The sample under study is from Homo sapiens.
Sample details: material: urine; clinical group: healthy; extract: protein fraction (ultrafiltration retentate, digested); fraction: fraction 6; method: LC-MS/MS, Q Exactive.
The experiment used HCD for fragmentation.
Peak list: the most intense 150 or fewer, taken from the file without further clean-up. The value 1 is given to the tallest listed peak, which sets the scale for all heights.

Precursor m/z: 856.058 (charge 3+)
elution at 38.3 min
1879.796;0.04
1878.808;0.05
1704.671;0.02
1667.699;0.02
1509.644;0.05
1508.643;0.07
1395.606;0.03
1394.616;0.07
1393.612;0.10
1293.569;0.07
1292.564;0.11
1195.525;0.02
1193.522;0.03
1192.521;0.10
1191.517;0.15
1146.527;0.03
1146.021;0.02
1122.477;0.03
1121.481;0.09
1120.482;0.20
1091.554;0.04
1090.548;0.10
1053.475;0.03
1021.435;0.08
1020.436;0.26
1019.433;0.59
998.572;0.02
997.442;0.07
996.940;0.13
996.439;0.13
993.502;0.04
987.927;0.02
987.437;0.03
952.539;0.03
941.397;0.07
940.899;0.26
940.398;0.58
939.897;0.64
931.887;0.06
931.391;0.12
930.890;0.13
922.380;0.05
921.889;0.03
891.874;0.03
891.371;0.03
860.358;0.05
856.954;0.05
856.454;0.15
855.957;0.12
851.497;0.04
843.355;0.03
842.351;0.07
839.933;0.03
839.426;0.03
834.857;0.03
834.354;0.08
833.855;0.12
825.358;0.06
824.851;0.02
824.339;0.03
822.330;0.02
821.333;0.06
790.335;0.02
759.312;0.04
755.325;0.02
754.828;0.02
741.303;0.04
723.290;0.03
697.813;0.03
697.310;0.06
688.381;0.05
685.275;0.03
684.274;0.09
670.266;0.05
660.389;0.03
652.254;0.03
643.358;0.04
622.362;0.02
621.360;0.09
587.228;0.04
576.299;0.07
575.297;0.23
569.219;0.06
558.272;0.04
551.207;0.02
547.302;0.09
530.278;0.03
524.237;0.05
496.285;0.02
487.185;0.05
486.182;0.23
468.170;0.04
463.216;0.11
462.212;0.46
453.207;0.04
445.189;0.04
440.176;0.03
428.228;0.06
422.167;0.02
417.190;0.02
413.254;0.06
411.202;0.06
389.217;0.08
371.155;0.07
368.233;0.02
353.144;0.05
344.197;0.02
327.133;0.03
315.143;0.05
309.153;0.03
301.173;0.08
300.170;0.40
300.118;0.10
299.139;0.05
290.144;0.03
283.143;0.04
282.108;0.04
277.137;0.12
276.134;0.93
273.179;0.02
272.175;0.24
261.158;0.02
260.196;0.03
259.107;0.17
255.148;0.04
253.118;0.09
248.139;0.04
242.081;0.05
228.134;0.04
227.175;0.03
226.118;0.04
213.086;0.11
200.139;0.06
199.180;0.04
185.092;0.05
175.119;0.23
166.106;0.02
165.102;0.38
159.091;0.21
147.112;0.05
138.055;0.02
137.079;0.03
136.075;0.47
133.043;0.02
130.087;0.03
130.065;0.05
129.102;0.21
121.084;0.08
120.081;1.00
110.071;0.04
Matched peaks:
175.12	y1 +R
290.14	y2 +D
453.21	y3 +Y
684.27	y5 +C(cam)A
821.33	y6 +H
922.38	y7 +T
1019.43	y8 +P
1120.48	y9 +T
1191.52	y10 +A
1292.56	y11 +T
1393.61	y12 +T
697.31	y12++
1508.64	y13 +D
754.83	y13++
790.34	y14++ +A
833.86	y15++ +S
891.37	y16++ +D
939.90	y17++ +P
996.44	y18++ +I
1146.02	y20++ +WL
276.13	b2 +FQ
462.21	b3 +W
575.30	b4 +L
688.38	b5 +I
824.85	y15-H2O++
930.89	y17-H2O++
987.44	y18-H2O++
259.11	b2-NH3
445.19	b3-NH3
558.27	b4-NH3
248.14	a2
547.30	a4
660.39	a5
185.09	internal PD-CO
199.18	internal LI-CO
213.09	internal PD
227.18	internal LI
272.18	internal WL-CO
282.11	internal PDS-H2O
300.12	internal PDS
300.17	internal WL
315.14	internal QW
371.16	internal PDSA
413.25	internal WLI
428.23	internal QWL
486.18	internal PDSAD
587.23	internal PDSADT
110.07	H immonium
120.08	F immonium
133.04	C(cam) immonium
136.08	Y immonium
159.09	W immonium
121.08	F immonium isotope
137.08	Y immonium isotope
273.18	internal WL-CO isotope
277.14	b2 isotope
301.17	internal WL isotope
463.22	b3 isotope
487.19	internal PDSAD isotope
576.30	b4 isotope
685.28	y5 isotope
697.81	y12++ isotope
755.33	y13++ isotope
822.33	y6 isotope
834.35	y15++ isotope
834.86	y15++ 2nd isotope
891.87	y16++ isotope
931.39	y17-H2O++ isotope
931.89	y17-H2O++ 2nd isotope
940.40	y17++ isotope
940.90	y17++ 2nd isotope
941.40	y17++ 3rd isotope
996.94	y18++ isotope
997.44	y18++ 2nd isotope
1020.44	y8 isotope
1021.44	y8 2nd isotope
1121.48	y9 isotope
1122.48	y9 2nd isotope
1146.53	y20++ isotope
1192.52	y10 isotope
1193.52	y10 2nd isotope
1293.57	y11 isotope
1394.62	y12 isotope
1509.64	y13 isotope
Top hit: FQWLIPDSADTTATPTHC(cam)AYDR - 99%
Chemical formula: C113H164N30O37S
Intensity explained: 77%
Bond coverage: 19 of 21
Protein's organism: Homo sapiens